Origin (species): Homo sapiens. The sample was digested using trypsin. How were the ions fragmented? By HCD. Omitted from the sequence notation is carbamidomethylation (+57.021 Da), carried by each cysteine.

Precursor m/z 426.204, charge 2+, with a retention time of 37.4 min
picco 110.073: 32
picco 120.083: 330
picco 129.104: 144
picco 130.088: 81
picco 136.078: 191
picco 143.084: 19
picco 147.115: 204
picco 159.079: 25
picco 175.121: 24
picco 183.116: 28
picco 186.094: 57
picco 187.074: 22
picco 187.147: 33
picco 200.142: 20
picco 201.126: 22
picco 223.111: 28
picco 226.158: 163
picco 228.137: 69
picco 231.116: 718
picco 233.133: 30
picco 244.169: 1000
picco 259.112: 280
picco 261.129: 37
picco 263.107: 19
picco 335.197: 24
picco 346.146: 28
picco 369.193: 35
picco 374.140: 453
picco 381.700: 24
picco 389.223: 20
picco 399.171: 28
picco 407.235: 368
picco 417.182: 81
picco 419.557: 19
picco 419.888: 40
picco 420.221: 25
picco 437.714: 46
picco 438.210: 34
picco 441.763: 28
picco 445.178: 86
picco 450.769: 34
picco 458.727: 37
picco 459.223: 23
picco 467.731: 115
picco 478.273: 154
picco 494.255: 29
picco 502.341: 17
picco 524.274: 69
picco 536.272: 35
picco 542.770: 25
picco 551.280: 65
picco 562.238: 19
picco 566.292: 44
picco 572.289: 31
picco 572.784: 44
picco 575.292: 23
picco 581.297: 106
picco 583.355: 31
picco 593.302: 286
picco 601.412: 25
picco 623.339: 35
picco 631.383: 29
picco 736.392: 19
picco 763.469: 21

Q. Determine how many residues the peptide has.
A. Peptide length = 7 residues.

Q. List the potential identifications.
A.
- [Gln->pyro-Glu]-QFDAYPK	99%

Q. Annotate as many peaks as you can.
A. y2 (244.169), a2 (231.116), b3 (374.140), y3 (407.235), imm(F) (120.083), y5 (593.302), b2 (259.112), y1 (147.115), imm(Y) (136.078), y2-H2O (226.158), y4 (478.273), y1-H2O (129.104), b4 (445.178), y1-NH3 (130.088), a4 (417.182), internal YP (261.129), internal YP-CO (233.133), a3 (346.146), internal DA-CO (159.079), y5-H2O (575.292), internal DA (187.074), y3-H2O (389.223), internal FD (263.107)

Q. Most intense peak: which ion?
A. The annotation at m/z 244.169 is y2, which stands for the last 2 residues (PK), charge 1+.

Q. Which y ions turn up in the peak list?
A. y1, y2, y3, y4 and y5.